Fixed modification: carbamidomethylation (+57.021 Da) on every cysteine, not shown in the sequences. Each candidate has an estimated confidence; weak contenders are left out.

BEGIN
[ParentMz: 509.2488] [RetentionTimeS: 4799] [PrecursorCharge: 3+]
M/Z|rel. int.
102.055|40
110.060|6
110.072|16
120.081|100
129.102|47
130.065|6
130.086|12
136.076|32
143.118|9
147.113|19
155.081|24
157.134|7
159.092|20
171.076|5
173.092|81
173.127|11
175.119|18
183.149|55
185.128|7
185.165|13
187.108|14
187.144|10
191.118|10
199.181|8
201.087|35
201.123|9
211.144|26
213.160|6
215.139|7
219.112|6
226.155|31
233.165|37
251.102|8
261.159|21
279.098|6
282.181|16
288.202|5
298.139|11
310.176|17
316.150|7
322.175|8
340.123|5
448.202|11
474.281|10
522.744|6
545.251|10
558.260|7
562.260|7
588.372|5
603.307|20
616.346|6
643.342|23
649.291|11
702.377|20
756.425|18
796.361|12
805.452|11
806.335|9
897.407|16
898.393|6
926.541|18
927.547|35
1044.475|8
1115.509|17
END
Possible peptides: {"AEPLAFTFSHDYK": "very strong"}
PTMs: none
Molecular formula: C72H100N16O21
Calculated monoisotopic mass: 1524.7249 Da
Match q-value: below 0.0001
Source protein: Apolipoprotein B-100 (APOB, P04114)
Neutral mass: 1524.725 Da
Residues whose order the peaks leave open: A1-E2, H10-D11
Peak assignments: 120.081 = Imm-F | 173.092 = a2 | 129.102 = y1-H2O | 102.055 = Imm-E | 201.087 = b2 | 136.076 = Imm-Y | 147.113 = y1 | 310.176 = y2 | 1115.509 = y9 | 110.072 = Imm-H | 897.407 = y7 | 282.181 = int. PLA | 796.361 = y6 | 130.086 = y1-NH3 | 649.291 = y5 | 298.139 = b3 | 1044.475 = y8 | 562.260 = y4 | 558.260 = y9²⁺ | 522.744 = y8²⁺ | 340.123 = int. SHD

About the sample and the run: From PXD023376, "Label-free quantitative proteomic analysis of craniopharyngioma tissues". The sample derives from Homo sapiens. Protein digestion was performed with trypsin. Note that the data were acquired on Q Exactive Plus with HCD fragmentation.